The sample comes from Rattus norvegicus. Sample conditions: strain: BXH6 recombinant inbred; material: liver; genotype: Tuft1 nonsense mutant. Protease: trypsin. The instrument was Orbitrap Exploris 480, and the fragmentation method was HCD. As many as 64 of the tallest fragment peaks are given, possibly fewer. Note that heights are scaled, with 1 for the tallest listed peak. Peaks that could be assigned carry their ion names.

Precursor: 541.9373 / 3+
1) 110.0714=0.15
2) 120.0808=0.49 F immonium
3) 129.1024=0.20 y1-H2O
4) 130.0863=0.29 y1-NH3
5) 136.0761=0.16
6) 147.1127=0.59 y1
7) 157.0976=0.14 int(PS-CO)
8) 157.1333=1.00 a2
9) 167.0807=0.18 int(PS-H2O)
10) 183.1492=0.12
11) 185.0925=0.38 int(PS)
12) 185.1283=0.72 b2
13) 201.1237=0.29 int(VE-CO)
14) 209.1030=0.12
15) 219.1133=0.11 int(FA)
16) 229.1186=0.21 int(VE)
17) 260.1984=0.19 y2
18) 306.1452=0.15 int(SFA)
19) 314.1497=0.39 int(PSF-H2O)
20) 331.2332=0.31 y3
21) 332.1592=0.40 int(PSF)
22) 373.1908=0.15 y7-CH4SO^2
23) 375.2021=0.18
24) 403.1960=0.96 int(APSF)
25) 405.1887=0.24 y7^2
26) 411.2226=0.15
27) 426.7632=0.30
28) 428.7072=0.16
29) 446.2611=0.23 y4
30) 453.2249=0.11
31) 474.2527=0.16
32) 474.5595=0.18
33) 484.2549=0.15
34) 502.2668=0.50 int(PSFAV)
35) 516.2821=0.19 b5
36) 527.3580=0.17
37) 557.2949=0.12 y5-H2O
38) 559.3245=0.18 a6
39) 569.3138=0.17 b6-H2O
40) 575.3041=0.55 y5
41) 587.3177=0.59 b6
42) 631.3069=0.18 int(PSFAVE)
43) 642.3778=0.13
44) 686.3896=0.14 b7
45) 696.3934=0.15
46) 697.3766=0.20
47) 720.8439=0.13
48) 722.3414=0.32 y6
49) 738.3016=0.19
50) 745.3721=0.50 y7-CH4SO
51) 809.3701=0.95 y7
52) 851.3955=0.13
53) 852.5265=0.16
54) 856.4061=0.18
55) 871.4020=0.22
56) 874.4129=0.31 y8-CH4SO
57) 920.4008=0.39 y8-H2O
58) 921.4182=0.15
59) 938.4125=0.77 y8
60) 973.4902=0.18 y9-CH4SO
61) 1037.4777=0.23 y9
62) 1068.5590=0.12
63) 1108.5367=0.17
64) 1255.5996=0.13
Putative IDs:
1. IAPSFAVESM[+15.9949]EDALK	99%
Monoisotopic mass: 1622.7862 Da
Error: +2.4 ppm
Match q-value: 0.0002
Taxon: Rattus norvegicus
Observed mass: 1622.790 Da
Order not fixed by the main ion series: I1-A2, P3-F5